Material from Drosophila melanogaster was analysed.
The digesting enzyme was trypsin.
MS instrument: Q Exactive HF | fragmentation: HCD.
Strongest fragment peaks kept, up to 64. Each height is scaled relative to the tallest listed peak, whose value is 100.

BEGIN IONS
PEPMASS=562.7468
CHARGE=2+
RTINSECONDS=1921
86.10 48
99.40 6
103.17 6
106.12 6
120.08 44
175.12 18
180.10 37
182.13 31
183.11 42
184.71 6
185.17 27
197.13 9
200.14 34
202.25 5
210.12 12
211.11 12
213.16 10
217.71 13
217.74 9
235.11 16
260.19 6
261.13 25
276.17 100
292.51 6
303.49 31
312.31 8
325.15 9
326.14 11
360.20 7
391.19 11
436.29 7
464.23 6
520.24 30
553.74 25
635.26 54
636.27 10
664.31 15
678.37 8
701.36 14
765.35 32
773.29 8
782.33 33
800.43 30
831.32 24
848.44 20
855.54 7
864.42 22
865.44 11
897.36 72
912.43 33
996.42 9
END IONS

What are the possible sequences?
QVDFDEDTR [very strong]

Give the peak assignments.
120.08: immonium F | 175.12: y1 | 200.14: a2 | 210.12: b2-H2O | 211.11: b2-NH3 | 276.17: y2 | 325.15: b3-H2O | 326.14: b3-NH3 | 391.19: y3 | 520.24: y4 | 553.74: precursor-H2O^2 | 635.26: y5 | 782.33: y6 | 831.32: b7-H2O | 897.36: y7 | 996.42: y8